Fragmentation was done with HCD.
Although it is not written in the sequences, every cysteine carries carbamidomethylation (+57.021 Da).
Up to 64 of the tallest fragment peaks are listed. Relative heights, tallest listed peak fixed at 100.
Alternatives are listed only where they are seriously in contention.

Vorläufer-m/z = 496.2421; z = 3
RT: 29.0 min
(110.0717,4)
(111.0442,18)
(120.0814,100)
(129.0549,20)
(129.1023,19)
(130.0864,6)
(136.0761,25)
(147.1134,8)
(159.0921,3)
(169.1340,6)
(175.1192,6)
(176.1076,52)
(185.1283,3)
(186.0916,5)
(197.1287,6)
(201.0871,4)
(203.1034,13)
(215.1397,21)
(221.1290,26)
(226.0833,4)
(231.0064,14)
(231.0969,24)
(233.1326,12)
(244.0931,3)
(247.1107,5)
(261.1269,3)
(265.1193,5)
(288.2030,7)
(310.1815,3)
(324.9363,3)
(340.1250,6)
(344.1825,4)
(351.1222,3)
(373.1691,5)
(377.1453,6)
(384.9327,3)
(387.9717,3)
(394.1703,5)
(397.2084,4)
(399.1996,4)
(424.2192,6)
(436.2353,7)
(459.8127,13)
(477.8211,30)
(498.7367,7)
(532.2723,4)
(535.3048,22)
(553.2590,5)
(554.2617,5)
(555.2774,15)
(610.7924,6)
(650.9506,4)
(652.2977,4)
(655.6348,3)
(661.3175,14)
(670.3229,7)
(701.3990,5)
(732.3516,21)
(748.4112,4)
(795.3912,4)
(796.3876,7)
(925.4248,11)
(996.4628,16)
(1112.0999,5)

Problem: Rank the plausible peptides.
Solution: FTELAEDKENYK
ID confidence: 99%

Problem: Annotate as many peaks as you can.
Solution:
immonium F	120.0814
y1-H2O	129.1023
y1-NH3	130.0864
immonium Y	136.0761
y1	147.1134
a2	221.1290
y2	310.1815
internal TEL	344.1825
internal EDK	373.1691
y3	424.2192
y8^2+	498.7367
y4	553.2590
y9^2+	555.2774
y10-H2O^2+	610.7924
y11-H2O^2+	661.3175
y11^2+	670.3229
y6	796.3876
y7	925.4248
y8	996.4628

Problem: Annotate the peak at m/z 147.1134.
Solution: At m/z 147.1134 the ion is y1, which denotes the last residue (K), charge 1+.